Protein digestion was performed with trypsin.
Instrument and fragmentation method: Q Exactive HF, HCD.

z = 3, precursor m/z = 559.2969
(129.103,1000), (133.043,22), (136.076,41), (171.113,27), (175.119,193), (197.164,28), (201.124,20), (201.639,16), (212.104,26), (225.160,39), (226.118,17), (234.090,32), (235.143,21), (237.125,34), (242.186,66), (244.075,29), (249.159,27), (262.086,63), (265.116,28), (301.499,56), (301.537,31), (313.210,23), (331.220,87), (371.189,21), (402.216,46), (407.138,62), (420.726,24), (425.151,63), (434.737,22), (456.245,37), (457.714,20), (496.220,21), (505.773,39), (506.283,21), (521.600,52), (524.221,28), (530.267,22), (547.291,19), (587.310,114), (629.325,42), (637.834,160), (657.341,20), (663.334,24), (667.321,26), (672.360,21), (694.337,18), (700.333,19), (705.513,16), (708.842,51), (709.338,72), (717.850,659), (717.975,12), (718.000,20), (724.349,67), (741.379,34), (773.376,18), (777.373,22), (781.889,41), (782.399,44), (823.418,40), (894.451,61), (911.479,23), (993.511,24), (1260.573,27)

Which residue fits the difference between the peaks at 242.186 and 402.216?
Observed 160.030, residue mass 160.031, matched to cysteine (C) with carbamidomethylation.

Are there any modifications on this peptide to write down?
Yes, specifically carbamidomethylation on C3.

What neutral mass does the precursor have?
The value is 1674.869 Da, the product of (m/z − 1.00728) and 3.

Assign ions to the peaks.
- 175.119: y1 +R
- 331.220: y2 +R
- 547.291: y4 +SE
- 741.379: y6 +GH
- 371.189: y6^2
- 420.726: y7^2 +V
- 911.479: y8 +A
- 456.245: y8^2
- 505.773: y9^2 +V
- 587.310: y10^2 +Y
- 637.834: y11^2 +T
- 717.850: y12^2 +C(+57.02)
- 781.889: y13^2 +K
- 521.600: y13^3
- 242.186: b2 +LK
- 402.216: b3 +C(+57.02)
- 313.210: y2-H2O
- 530.267: y4-NH3
- 667.321: y5-NH3
- 724.349: y6-NH3
- 823.418: y7-NH3
- 894.451: y8-NH3
- 993.511: y9-NH3
- 629.325: y11-NH3^2
- 708.842: y12-H2O^2
- 709.338: y12-NH3^2
- 773.376: y13-NH3^2
- 225.160: b2-NH3
- 171.113: VA internal
- 234.090: C(+57.02)T-CO internal
- 237.125: TY-CO internal
- 244.075: C(+57.02)T-H2O internal
- 262.086: C(+57.02)T internal
- 265.116: TY internal
- 407.138: C(+57.02)TY-H2O internal
- 425.151: C(+57.02)TY internal
- 524.221: C(+57.02)TYV internal
- 133.043: imm(C(cam))
- 136.076: imm(Y)

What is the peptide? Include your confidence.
{"LKC(+57.02)TYVAVGHSERR": "99%"}